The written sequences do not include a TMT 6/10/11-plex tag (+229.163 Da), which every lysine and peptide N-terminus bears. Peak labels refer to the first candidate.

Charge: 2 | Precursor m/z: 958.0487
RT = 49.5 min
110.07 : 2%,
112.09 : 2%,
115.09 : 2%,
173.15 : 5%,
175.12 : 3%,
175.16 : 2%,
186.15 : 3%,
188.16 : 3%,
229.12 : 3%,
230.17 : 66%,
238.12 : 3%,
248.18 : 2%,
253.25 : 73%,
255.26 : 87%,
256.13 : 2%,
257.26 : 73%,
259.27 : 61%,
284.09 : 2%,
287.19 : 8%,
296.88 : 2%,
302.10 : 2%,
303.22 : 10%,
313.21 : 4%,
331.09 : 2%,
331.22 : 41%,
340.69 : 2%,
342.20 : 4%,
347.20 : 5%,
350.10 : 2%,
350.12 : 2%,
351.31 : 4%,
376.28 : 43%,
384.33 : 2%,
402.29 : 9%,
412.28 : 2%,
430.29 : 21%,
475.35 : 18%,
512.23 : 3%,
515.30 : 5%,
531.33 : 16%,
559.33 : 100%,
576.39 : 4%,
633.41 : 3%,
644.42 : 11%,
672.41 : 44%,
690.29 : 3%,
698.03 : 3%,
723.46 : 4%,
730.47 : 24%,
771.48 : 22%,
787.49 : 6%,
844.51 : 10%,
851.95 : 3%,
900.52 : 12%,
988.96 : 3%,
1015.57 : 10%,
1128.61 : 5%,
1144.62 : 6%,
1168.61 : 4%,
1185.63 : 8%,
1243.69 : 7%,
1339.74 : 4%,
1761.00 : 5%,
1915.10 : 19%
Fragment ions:
int(VE)	229.12
whole tag	230.17
int(PGT-H2O)	238.12
int(PGT)	256.13
a1	303.22
b1	331.22
int(VEI)	342.20
y1	376.28
a2	402.29
b2-H2O	412.28
b2	430.29
y2	475.35
a3	531.33
b3	559.33
y3	576.39
y4	633.41
a4	644.42
b4	672.41
y5	730.47
b5	771.48
y6	787.49
y7	844.51
b6	900.52
y9	1015.57
b9	1128.61
y10	1144.62
b10-NH3	1168.61
b10	1185.63
y11	1243.69
y12-NH3	1339.74
parent	1915.10
Candidate peptides:
* TVEIVEGNGGPGTVK (99%)
Mods: only the fixed ones | Theoretical neutral mass: 1914.0828 Da | Precursor error: +0.0 ppm | Matched intensity: 59% | Neutral mass: 1914.083 Da | Residues whose order the peaks leave open: G7-N8

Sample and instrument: The sample was taken from Lathyrus oleraceus subsp. oleraceus. Digestion was done with trypsin. Tandem mass spectra were obtained on Q Exactive.